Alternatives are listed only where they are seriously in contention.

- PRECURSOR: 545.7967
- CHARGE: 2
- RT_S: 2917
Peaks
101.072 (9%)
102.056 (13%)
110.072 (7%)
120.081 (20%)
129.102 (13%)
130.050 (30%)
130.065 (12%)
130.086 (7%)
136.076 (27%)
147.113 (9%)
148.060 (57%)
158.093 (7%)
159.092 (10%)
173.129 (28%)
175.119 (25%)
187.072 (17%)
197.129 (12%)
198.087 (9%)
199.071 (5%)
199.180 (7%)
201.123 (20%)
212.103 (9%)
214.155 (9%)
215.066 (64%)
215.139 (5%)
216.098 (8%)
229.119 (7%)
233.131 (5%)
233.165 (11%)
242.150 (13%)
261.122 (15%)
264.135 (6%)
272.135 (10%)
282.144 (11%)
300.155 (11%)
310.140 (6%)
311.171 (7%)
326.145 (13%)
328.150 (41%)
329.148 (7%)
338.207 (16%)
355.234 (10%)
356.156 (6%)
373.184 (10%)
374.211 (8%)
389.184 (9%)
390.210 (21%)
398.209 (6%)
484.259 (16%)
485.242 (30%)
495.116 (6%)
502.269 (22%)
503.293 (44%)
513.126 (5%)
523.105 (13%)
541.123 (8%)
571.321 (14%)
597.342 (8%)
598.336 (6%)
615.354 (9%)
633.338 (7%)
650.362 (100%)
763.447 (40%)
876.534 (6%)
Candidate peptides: {"(+42.01)-GDLLFLTNR": "99%"}
PTMs: acetylation on the N-terminus
Molecular formula: C49H79N13O15
Explained intensity: 48%
Taxon: Homo sapiens
Observed mass: 1089.579 Da
Residues the ladder does not order: G1-D2, T7-N8
Labelled peaks:
650.362,y(5)
215.066,b(2)
503.293,y(4)
328.150,b(3)
763.447,y(6)
175.119,y(1)
390.210,y(3)
201.123,int(DL-28)
120.081,imm F
187.072,a(2)
197.129,int(LT-18)
300.155,a(3)
373.184,y(3)-17
272.135,y(2)-17
198.087,int(TN-18)
216.098,int(TN)
633.338,y(5)-17
158.093,y(1)-17
229.119,int(DL)
876.534,y(7)
310.140,b(3)-18
215.139,int(LT)

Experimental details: Sample from Homo sapiens. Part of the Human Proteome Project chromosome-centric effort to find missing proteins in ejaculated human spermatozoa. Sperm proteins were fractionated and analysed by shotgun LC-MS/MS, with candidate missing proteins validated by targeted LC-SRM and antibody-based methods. The sample: material: ejaculated spermatozoa. The peptides come from proteins digested with trypsin. Acquired with HCD fragmentation.